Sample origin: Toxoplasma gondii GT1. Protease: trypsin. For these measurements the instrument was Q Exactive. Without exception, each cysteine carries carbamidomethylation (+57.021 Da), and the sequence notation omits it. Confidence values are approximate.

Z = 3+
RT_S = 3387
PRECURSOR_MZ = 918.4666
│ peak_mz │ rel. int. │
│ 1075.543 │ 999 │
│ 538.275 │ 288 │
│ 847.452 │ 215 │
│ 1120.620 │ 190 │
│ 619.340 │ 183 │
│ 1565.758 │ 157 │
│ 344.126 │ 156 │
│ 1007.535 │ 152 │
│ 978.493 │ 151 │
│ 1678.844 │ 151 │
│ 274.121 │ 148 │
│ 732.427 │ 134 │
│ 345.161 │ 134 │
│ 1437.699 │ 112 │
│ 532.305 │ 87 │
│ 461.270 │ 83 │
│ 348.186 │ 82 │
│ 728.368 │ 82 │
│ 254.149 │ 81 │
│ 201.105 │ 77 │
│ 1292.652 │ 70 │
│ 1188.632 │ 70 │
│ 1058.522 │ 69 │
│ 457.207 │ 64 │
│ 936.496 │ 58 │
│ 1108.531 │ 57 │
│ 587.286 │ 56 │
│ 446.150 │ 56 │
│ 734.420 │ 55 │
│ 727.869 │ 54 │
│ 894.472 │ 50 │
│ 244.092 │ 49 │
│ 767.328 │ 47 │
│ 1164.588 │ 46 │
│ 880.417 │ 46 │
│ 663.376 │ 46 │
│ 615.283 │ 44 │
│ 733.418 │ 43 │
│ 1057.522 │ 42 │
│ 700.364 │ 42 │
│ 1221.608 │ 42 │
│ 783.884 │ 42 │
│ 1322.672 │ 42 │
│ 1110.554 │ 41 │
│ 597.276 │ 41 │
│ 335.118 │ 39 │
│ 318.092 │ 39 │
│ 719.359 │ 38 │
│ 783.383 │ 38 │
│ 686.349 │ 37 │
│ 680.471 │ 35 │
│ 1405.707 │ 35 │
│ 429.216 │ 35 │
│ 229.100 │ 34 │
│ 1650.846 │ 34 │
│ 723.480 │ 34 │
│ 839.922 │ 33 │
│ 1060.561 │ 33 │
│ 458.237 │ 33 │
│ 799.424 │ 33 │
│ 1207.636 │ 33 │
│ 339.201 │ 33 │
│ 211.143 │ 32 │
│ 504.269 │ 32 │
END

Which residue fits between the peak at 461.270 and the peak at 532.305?
A residue mass of 71.037, that of alanine (A), matches the observed gap of 71.035.

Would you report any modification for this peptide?
No, nothing to report.

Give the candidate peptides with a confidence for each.
LCALEVLHAISDDQLPMDISALNSK
Confidence: 99%
Other contenders: none

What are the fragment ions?
348.186	y3
461.270	y4
532.305	y5
619.340	y6
732.427	y7
847.452	y8
978.493	y9
1075.543	y10
538.275	y10++
1188.632	y11
274.121	b2
345.161	b3
458.237	b4
587.286	b5
686.349	b6
799.424	b7
936.496	b8
1007.535	b9
504.269	b9++
1120.620	b10
1207.636	b11
1322.672	b12
1437.699	b13
719.359	b13++
1565.758	b14
783.383	b14++
1678.844	b15
839.922	b15++
1057.522	y10-H2O
1058.522	y10-NH3
1650.846	a15
201.105	internal-PM-CO
211.143	internal-LP
229.100	internal-PM
244.092	internal-DQ
318.092	internal-SDD
339.201	internal-QLP
344.126	internal-PMD
446.150	internal-SDDQ
457.207	internal-LPMD
615.283	internal-PMDISA
783.884	b14++ M+1

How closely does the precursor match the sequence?
A theoretical m/z of 918.4665 puts the error at +0.2 ppm.

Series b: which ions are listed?
b2, b3, b4, b5, b6, b7, b8, b9, b10, b11, b12, b13, b14 and b15.